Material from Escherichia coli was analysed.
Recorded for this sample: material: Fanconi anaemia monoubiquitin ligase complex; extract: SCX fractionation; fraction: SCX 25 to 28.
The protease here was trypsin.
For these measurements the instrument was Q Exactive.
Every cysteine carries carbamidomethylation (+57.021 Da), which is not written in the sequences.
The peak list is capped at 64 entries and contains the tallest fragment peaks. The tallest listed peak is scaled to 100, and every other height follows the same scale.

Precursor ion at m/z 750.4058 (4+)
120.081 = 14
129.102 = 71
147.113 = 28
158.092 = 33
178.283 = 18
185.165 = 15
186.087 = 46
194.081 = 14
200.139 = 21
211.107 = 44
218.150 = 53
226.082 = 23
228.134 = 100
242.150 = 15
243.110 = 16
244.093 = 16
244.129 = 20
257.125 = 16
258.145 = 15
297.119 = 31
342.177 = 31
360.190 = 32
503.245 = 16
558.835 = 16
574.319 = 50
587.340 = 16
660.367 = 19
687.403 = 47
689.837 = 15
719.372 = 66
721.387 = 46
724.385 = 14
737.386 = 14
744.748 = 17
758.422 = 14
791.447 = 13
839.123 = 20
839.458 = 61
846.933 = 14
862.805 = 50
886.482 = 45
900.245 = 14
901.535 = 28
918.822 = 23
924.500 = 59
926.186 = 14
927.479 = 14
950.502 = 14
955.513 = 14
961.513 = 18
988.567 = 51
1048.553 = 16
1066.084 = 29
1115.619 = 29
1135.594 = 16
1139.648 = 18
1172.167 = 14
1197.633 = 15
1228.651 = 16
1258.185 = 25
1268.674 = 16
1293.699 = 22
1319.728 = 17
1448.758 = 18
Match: VQNAAGDIVSLRDVIESDKSTLLGEAVAK
Confidence: 0.99
Mods: none
Elemental formula: C128H220N36O46
Monoisotopic mass: 2997.5982 Da
Precursor mass error: -1.4 ppm
Bonds covered: 15 of 28
Protein's organism: Escherichia coli
Residues whose order the peaks leave open: V1-Q2, G6-D7, S10-I15, E16-D18, T21-L22, G24-V27
Ions assigned: 147.113 -> y1; 218.150 -> y2; 574.319 -> y6; 687.403 -> y7; 901.535 -> y9; 988.567 -> y10; 558.835 -> y11^2; 724.385 -> y14^2; 1066.084 -> y20^2; 1115.619 -> y21^2; 1172.167 -> y22^2; 1258.185 -> y24^2; 839.123 -> y24^3; 1293.699 -> y25^2; 862.805 -> y25^3; 886.482 -> y26^3; 924.500 -> y27^3; 228.134 -> b2; 342.177 -> b3; 129.102 -> y1-H2O; 211.107 -> b2-NH3; 200.139 -> a2; 158.092 -> int(NA-CO); 186.087 -> int(NA); 242.150 -> int(AVA); 243.110 -> int(QN); 244.093 -> int(AGD); 244.129 -> int(DK); 257.125 -> int(NAA)